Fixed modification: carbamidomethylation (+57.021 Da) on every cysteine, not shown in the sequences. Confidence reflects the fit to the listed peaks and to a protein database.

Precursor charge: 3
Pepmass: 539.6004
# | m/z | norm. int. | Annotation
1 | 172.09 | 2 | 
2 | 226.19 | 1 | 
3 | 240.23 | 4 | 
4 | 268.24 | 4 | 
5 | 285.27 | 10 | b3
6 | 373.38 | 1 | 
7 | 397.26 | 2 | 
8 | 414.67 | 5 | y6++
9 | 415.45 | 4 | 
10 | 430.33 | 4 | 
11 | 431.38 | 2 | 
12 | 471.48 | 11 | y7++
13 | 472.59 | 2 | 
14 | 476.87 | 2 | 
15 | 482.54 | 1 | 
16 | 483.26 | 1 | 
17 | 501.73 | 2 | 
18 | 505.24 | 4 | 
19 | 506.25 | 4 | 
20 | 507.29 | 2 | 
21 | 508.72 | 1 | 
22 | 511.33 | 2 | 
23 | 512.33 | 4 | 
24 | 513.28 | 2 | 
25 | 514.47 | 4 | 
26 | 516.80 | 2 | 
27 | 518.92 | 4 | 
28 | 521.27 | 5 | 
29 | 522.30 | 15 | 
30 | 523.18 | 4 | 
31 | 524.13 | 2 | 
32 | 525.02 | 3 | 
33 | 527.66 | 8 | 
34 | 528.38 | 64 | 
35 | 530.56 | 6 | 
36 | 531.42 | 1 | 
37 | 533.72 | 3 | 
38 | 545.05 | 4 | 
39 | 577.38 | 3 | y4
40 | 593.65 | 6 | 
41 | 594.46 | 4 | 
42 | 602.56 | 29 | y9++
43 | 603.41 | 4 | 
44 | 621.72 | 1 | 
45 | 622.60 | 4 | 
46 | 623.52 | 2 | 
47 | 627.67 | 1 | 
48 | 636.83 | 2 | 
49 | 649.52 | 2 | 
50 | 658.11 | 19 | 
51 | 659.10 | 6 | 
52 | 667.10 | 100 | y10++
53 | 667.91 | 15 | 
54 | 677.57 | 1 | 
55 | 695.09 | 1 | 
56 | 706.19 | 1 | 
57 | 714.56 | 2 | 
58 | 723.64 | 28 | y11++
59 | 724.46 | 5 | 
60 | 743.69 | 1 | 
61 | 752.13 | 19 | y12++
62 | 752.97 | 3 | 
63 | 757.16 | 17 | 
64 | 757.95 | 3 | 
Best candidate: NGLEDFINHPWFK
Match confidence: confident
Modifications: none; Formula: C77H105N19O20; Backbone bonds with an ion: 7 of 12; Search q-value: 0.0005; Observed mass: 1615.779 Da

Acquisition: Origin (species): Magallana gigas. Recorded for this sample: material: gill mitochondria; extract: phosphoprotein-enriched mitochondrial proteins. Protease for the digest: trypsin. Expect fragment mass errors of up to 0.5 m/z.